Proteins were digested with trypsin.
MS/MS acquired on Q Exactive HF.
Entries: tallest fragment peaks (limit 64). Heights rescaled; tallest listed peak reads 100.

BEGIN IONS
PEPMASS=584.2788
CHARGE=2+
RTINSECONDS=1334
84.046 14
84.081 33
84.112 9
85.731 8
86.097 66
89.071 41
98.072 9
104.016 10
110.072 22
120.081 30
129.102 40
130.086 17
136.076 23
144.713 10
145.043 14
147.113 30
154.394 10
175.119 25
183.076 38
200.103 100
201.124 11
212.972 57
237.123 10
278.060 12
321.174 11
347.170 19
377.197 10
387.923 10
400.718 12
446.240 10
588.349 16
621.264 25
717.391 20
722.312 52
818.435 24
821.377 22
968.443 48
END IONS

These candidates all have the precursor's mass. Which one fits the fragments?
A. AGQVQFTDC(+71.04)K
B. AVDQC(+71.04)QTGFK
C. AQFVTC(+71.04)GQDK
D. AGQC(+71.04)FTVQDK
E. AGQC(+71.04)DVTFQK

AQFVTC(+71.04)GQDK (C). Matched b and y ion counts: 1 for A, 1 for B, 8 for C, 1 for D and 1 for E.

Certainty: 0.99
Interpreted peaks: 200.103: b2 | 722.312: y6 | 968.443: y8 | 129.102: y1-H2O | 183.076: b2-NH3 | 84.081: imm. K-NH3 | 120.081: imm. F | 147.113: y1 | 621.264: y5 | 821.377: y7 | 347.170: b3 | 130.086: y1-NH3 | 84.046: imm. Q-NH3 | 201.124: VT internal | 446.240: b4